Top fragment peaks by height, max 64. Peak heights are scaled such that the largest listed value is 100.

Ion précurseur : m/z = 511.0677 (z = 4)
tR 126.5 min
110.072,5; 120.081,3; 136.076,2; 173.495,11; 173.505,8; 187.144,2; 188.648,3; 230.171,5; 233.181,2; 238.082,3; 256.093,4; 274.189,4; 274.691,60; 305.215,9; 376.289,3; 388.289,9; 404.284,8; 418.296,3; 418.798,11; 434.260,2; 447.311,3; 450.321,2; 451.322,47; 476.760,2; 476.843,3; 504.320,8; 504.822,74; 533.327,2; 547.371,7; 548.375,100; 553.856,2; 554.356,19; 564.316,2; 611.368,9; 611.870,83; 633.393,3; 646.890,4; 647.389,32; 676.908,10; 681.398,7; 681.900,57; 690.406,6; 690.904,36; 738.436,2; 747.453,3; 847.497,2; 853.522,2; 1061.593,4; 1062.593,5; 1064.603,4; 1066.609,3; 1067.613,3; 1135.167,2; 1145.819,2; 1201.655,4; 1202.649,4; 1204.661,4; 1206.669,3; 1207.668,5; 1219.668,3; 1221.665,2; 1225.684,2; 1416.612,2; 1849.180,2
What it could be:
#1 (tmtpro)-VK(tmtpro)GDVDASLPK(tmtpro)	99%
Mods: a TMTpro tag on the N-terminus, a TMTpro tag on K2 and a TMTpro tag on K11 | Formula: C73[13C]21H160N16[15N]6O26 | Bonds covered: 10 of 10 | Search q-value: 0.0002 | Protein match: AHNAK nucleoprotein (Ahnak, E9Q616) | Residues: 4177-4187 | Residues whose order the peaks leave open: none
Peak assignments: 548.375 (y2), 611.870 (b6++), 504.822 (b4++), 274.691 (y2++), 681.900 (b8-H2O++), 451.322 (y1), 690.904 (b8++), 647.389 (b7++), 554.356 (b5++), 418.798 (b2++), 305.215 (tag ion), 404.284 (b1), 376.289 (a1), 447.311 (b3++), 747.453 (b9++), 738.436 (b9-H2O++)

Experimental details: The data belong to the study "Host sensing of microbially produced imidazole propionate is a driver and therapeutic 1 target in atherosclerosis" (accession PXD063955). Sample source (organism): Mus musculus. The protease here was trypsin. Setup: Orbitrap Fusion, HCD.